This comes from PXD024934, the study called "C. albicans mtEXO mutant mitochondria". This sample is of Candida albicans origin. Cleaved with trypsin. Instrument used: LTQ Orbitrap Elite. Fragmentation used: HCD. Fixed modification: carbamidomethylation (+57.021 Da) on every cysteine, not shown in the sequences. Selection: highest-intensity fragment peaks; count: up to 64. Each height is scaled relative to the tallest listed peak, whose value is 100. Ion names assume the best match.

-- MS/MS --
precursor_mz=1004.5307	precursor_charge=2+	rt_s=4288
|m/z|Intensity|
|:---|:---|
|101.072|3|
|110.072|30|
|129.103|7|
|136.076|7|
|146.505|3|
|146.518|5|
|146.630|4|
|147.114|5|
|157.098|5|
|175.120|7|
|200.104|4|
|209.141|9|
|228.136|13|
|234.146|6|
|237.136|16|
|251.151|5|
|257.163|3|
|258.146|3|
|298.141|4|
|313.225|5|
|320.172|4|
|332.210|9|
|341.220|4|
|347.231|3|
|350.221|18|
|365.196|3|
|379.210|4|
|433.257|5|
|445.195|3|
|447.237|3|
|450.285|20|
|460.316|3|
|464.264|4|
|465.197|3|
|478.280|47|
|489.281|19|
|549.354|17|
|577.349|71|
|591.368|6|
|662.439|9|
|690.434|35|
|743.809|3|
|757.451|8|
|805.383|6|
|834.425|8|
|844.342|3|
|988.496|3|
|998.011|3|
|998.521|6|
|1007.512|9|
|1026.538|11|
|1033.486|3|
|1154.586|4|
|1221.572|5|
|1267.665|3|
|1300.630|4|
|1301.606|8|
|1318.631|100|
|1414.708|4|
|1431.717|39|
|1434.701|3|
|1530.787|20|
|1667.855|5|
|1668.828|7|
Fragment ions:
- 175.12: y1
- 489.28: y4
- 805.38: y7
- 1221.57: y11
- 1318.63: y12
- 1431.72: y13
- 1530.79: y14
- 1667.86: y15
- 834.43: y15++
- 157.10: b2
- 228.14: b3
- 341.22: b4
- 478.28: b5
- 577.35: b6
- 690.43: b7
- 1300.63: y12-H2O
- 1301.61: y12-NH3
- 129.10: a2
- 313.23: a4
- 450.29: a5
- 549.35: a6
- 662.44: a7
- 209.14: HV-CO internal
- 237.14: HV internal
- 251.15: IH internal
- 350.22: IHV internal
- 379.21: GAIH internal
- 110.07: imm. H
Leading candidate: VGAIHVIPSTVESNDSLNR, 0.99
Mods: none
Calculated monoisotopic mass: 2007.0385 Da
Share of listed intensity explained: 77%
Backbone bonds with an ion: 10 of 18
Protein: Aspartate aminotransferase (AAT21, Q59N40)
Protein positions: 263-281